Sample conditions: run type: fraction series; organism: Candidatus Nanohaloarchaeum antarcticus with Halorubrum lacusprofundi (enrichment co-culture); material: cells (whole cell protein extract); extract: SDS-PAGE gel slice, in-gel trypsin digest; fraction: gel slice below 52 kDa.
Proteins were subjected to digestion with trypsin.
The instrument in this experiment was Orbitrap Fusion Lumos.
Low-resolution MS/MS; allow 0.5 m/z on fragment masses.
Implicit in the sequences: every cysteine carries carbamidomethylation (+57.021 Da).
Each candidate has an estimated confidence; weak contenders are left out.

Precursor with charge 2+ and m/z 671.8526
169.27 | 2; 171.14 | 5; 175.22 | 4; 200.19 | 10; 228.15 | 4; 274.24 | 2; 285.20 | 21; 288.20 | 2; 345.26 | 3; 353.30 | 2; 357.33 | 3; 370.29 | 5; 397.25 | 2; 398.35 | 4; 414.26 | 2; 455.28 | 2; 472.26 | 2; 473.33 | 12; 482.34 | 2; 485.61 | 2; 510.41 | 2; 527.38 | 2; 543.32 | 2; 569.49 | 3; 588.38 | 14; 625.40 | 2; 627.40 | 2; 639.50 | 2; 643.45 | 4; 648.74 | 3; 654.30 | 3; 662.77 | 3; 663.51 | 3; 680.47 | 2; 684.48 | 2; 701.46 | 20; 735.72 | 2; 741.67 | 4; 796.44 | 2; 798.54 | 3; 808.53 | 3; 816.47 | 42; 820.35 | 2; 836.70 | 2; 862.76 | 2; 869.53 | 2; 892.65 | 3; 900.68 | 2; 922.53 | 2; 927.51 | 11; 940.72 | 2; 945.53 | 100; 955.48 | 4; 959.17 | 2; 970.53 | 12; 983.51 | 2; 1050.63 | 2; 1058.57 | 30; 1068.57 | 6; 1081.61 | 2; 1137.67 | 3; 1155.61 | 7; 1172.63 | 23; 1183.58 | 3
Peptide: GINIEDLDQAVR
ID confidence: near certain, 99%
Molecular formula: C56H95N17O21
Calculated mass: 1341.6888 Da
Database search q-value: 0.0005
Explained peaks:
169.27 | 2 <?>; 171.14 | 5 <b2>; 175.22 | 4 <y1>; 200.19 | 10 <?>; 228.15 | 4 <?>; 274.24 | 2 <y2>; 285.20 | 21 <b3>; 288.20 | 2 <?>; 345.26 | 3 <y3>; 353.30 | 2 <?>; 357.33 | 3 <?>; 370.29 | 5 <a4>; 397.25 | 2 <?>; 398.35 | 4 <b4>; 414.26 | 2 <?>; 455.28 | 2 <y4-H2O>; 472.26 | 2 <?>; 473.33 | 12 <y4>; 482.34 | 2 <?>; 485.61 | 2 <?>; 510.41 | 2 <?>; 527.38 | 2 <b5>; 543.32 | 2 <?>; 569.49 | 3 <?>; 588.38 | 14 <y5>; 625.40 | 2 <b6-NH3>; 627.40 | 2 <?>; 639.50 | 2 <?>; 643.45 | 4 <y11²⁺>; 648.74 | 3 <?>; 654.30 | 3 <?>; 662.77 | 3 <?>; 663.51 | 3 <?>; 680.47 | 2 <?>; 684.48 | 2 <?>; 701.46 | 20 <y6>; 735.72 | 2 <?>; 741.67 | 4 <?>; 796.44 | 2 <?>; 798.54 | 3 <y7-H2O>; 808.53 | 3 <?>; 816.47 | 42 <y7>; 820.35 | 2 <?>; 836.70 | 2 <?>; 862.76 | 2 <?>; 869.53 | 2 <?>; 892.65 | 3 <?>; 900.68 | 2 <?>; 922.53 | 2 <?>; 927.51 | 11 <y8-H2O>; 940.72 | 2 <?>; 945.53 | 100 <y8>; 955.48 | 4 <?>; 959.17 | 2 <?>; 970.53 | 12 <a9>; 983.51 | 2 <?>; 1050.63 | 2 <?>; 1058.57 | 30 <y9>; 1068.57 | 6 <?>; 1081.61 | 2 <?>; 1137.67 | 3 <?>; 1155.61 | 7 <y10-NH3>; 1172.63 | 23 <y10>; 1183.58 | 3 <?>